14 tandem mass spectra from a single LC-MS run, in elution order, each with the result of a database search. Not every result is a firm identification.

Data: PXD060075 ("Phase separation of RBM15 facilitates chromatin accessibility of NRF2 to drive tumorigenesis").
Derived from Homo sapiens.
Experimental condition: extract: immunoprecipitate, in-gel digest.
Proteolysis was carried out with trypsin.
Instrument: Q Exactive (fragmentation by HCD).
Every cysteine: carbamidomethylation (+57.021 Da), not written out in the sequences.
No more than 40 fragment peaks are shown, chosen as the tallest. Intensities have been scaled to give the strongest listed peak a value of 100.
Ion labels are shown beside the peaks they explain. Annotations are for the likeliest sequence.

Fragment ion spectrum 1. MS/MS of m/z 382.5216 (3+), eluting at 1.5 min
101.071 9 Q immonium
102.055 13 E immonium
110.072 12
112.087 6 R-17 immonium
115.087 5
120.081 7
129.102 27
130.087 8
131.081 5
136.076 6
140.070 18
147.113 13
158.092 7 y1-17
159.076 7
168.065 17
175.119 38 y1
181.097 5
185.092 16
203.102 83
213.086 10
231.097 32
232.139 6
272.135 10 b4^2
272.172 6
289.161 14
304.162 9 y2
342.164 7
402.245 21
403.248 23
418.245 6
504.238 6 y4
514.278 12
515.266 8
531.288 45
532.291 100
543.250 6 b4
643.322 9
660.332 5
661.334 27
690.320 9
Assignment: REQEVAEER (prob. 0.90)
PTMs: none | Share of listed intensity explained: 15% | Cleavages seen: 4 of 8

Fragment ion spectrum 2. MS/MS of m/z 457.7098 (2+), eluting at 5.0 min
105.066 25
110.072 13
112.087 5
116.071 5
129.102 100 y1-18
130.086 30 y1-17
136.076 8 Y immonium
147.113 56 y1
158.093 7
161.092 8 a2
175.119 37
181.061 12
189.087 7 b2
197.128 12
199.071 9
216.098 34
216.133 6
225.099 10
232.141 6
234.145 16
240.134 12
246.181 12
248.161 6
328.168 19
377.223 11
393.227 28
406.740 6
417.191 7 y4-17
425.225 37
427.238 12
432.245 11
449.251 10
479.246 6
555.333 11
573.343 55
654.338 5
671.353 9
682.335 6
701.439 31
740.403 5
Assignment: TSYETADK (prob. 0.90)
PTMs: none | Share of listed intensity explained: 31% | Cleavages seen: 2 of 7

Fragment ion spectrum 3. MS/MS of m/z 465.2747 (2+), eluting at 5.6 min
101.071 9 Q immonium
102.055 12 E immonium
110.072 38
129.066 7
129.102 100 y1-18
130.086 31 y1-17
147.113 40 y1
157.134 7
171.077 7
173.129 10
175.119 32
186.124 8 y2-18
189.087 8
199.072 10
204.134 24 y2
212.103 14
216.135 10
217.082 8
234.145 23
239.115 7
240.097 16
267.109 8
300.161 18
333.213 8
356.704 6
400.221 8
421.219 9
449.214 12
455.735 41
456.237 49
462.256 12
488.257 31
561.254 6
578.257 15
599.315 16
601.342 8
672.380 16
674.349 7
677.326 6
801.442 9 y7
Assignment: KLQNLEGK (prob. 0.85)
PTMs: none | Share of listed intensity explained: 33% | Cleavages seen: 3 of 7

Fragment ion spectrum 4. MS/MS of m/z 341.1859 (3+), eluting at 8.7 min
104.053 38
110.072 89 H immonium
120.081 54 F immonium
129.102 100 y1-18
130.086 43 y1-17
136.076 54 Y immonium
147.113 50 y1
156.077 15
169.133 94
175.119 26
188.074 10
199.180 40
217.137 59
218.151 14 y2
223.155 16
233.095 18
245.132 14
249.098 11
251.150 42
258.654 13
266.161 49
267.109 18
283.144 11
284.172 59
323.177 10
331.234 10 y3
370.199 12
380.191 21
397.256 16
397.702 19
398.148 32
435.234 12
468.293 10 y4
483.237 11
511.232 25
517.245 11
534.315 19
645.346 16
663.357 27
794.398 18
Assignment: DKFYHLAK (prob. 0.99)
PTMs: none | Share of listed intensity explained: 35% | Cleavages seen: 4 of 7
Probable second peptide in the scan: ILMEHIHK (3+), giving y2 284.172, y3 397.256, y4 534.315, y5 663.357, y6 794.398

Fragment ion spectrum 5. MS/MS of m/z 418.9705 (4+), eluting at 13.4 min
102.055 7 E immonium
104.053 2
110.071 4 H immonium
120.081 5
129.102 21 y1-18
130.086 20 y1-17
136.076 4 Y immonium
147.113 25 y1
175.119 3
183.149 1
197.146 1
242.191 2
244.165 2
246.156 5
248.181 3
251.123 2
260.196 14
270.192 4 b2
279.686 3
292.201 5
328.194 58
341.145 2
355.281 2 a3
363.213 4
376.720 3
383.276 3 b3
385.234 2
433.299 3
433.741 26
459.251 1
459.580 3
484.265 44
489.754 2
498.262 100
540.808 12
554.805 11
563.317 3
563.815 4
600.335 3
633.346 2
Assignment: RLLEGEDAHLTQYK (prob. 0.60)

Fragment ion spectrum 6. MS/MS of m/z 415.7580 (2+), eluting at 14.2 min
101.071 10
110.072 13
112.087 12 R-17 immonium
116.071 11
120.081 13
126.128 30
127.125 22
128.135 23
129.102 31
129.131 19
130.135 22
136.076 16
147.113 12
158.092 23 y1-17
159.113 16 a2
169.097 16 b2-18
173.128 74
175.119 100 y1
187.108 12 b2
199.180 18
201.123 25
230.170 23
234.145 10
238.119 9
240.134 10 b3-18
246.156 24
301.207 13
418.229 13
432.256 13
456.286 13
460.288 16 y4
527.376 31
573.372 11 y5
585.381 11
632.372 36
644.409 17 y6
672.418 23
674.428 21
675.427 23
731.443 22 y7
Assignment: VSALSVVR (prob. 0.99)
PTMs: none | Share of listed intensity explained: 30% | Cleavages seen: 5 of 7

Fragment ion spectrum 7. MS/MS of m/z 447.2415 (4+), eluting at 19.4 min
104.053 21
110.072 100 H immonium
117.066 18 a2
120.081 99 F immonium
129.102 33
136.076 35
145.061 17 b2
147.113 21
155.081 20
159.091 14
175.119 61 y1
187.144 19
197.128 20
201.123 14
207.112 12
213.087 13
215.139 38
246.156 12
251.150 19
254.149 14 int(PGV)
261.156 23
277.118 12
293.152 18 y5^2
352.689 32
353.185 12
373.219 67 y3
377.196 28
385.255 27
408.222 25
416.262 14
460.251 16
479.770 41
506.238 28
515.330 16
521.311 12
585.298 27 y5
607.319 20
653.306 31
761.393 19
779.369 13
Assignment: GSPGVVHLVAFHPDPTR (prob. 0.90)
PTMs: none | Share of listed intensity explained: 39% | Cleavages seen: 4 of 16

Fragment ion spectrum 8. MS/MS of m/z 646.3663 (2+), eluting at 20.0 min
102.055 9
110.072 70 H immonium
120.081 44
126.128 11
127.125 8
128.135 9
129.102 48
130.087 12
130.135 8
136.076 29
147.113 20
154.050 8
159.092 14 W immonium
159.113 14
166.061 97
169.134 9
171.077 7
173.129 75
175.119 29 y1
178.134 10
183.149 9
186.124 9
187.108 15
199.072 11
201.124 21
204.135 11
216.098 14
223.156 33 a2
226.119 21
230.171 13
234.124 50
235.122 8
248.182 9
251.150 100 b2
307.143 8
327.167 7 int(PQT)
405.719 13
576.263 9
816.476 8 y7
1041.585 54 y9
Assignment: IHPQTIIAGWR (prob. 0.90)
PTMs: none | Share of listed intensity explained: 33% | Cleavages seen: 3 of 10

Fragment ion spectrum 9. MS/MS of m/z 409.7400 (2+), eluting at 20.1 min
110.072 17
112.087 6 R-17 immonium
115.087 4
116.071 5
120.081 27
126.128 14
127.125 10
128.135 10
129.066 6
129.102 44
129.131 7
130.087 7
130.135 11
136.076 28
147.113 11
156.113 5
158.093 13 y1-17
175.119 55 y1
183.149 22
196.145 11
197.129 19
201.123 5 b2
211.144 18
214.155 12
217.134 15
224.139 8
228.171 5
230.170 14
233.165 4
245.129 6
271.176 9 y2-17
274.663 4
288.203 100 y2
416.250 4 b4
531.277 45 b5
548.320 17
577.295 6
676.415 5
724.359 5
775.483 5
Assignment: TVSKDLR (prob. 0.85)
PTMs: none | Share of listed intensity explained: 38% | Cleavages seen: 4 of 6

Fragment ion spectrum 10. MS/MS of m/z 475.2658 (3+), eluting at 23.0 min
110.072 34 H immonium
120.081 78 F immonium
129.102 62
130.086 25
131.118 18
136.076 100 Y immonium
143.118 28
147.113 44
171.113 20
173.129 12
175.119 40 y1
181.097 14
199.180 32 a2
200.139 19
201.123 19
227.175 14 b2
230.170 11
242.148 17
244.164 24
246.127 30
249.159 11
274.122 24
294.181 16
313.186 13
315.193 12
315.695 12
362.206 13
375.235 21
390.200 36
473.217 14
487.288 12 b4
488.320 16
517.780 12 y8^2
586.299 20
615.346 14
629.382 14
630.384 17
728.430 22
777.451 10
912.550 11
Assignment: LLYPDHFHLLR (prob. 0.65)

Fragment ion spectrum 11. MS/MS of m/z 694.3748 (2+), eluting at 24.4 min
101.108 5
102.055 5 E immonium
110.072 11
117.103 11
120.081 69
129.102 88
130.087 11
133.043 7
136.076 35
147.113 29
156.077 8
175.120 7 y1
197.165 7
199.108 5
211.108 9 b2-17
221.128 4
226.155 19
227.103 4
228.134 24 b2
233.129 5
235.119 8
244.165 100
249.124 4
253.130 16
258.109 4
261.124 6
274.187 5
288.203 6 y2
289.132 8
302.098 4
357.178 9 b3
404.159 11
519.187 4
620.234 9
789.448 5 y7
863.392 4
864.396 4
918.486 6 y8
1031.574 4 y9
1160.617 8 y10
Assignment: VQELETSLAELR (prob. 0.90)
PTMs: none | Share of listed intensity explained: 14% | Cleavages seen: 6 of 11

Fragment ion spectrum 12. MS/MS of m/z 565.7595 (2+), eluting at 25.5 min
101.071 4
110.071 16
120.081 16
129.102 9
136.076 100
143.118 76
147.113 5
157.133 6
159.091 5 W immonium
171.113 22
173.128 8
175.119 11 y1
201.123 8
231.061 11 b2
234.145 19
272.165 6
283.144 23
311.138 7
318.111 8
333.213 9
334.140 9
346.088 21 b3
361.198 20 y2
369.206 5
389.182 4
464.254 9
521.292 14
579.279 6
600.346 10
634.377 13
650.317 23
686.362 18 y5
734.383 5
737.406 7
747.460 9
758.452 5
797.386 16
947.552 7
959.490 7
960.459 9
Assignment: DDDVPLDWR (prob. 0.90)
PTMs: none | Share of listed intensity explained: 15% | Cleavages seen: 5 of 8
Probable second peptide in the scan: GIYFADMVSK (2+), giving y1 147.113, b2 171.113, y2 234.145, y3 333.213, y4 464.254, y5 579.279, y6 650.317, y7 797.386

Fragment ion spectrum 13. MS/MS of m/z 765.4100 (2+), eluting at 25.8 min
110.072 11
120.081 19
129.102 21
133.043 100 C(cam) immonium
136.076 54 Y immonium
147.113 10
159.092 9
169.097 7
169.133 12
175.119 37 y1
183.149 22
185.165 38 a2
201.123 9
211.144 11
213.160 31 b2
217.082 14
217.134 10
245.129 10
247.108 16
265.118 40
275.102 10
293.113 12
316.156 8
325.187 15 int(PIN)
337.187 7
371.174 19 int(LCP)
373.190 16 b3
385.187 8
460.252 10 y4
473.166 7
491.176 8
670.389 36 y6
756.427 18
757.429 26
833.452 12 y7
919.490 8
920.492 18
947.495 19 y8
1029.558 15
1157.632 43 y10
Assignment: VLCPINYPLSPTR (prob. 0.99)
PTMs: only the fixed ones | Share of listed intensity explained: 54% | Cleavages seen: 7 of 12

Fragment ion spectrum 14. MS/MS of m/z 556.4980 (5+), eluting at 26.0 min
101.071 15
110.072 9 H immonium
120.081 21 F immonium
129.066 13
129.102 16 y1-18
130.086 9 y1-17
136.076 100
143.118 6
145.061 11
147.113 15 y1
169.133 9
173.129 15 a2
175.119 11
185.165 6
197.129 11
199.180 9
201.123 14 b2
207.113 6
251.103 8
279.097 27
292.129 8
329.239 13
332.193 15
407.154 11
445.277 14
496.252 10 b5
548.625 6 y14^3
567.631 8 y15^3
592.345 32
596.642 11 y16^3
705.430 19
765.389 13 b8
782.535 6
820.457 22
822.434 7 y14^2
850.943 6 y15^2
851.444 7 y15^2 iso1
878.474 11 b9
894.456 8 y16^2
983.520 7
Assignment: TVAHSPTALISGGTDTHLVFRPLMEK (prob. 0.90)
PTMs: none | Share of listed intensity explained: 33% | Cleavages seen: 8 of 25